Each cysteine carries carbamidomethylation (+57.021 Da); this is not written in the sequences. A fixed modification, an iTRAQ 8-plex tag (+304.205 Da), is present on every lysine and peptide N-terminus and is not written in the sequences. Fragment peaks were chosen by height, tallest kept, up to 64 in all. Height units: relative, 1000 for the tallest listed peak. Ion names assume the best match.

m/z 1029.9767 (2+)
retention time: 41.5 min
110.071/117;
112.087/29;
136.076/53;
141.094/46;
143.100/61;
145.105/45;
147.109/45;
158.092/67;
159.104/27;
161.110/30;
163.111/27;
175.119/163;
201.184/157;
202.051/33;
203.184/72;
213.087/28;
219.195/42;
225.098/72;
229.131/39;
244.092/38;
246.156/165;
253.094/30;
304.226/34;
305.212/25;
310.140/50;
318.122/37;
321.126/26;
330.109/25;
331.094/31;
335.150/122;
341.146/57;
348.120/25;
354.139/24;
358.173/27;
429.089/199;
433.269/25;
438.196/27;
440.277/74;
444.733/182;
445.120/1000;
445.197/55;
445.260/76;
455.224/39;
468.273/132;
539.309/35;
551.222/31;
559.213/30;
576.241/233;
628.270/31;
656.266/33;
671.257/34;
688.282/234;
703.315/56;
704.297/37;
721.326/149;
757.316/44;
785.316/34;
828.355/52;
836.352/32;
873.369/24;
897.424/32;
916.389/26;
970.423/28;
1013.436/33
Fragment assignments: 175.119 y1+; 335.150 y2+; 551.222 y4+; 688.282 y5+; 916.389 y7+; 468.273 b1+; 539.309 b2+; 897.424 b5+; 158.092 y1-NH3+; 318.122 y2-NH3+; 671.257 y5-NH3+; 440.277 a1+; 354.139 int HSE; 110.071 immonium H; 112.087 immonium R-NH3; 136.076 immonium Y; 305.212 intact tag
Matches:
1. YAQDDFVLDHSECR | high
Theoretical neutral mass: 2057.9420 Da
Precursor error: -1.5 ppm
Bonds covered: 8 of 13
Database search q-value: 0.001
Precursor neutral mass: 2057.939 Da
Order not fixed by the main ion series: Q3-D5, F6-V7, L8-D9, S11-E12

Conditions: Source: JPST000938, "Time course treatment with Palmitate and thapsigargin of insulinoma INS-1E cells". Material from Rattus rattus was analysed. Recorded for this sample: material: INS-1E insulinoma cells; strain: INS-1E. Proteins were proteolysed with trypsin. These are HCD spectra acquired on LTQ Orbitrap Velos.